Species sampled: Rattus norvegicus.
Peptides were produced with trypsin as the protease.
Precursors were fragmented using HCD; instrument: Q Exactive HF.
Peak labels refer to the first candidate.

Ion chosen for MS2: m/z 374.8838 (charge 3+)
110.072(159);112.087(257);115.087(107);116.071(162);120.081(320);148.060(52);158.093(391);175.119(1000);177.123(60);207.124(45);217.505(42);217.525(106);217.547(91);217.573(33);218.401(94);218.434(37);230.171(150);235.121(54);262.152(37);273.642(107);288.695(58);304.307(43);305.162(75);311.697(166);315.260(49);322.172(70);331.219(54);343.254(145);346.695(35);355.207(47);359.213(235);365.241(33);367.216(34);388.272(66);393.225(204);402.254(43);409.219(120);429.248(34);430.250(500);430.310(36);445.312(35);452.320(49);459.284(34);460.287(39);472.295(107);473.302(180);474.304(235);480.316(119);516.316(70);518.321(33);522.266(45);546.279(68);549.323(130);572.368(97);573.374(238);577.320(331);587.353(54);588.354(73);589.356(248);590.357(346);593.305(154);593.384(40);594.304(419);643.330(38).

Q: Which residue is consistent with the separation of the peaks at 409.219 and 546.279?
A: A residue mass of 137.059, that of histidine (H), matches the observed gap of 137.060.

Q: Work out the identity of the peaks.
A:
| m/z | ion |
|---|---|
| 110.07 | immonium H |
| 112.09 | immonium R-NH3 |
| 120.08 | immonium F |
| 158.09 | y(1)-NH3 |
| 175.12 | y(1) |
| 230.17 | whole tag |
| 262.15 | y(2) |
| 273.64 | y(4)(2+) |
| 315.26 | a(1) |
| 322.17 | y(5)(2+) |
| 343.25 | b(1) |
| 409.22 | y(3) |
| 452.32 | a(2) |
| 480.32 | b(2) |
| 546.28 | y(4) |
| 643.33 | y(5) |

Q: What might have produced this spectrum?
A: (tmt)-LHPHFSR
Chance of being right: 0.99

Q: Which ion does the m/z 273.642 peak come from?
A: m/z 273.642 = y(4)(2+); the last 4 residues (HFSR), charge 2+.

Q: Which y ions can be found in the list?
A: y1, y2, y3, y4 and y5.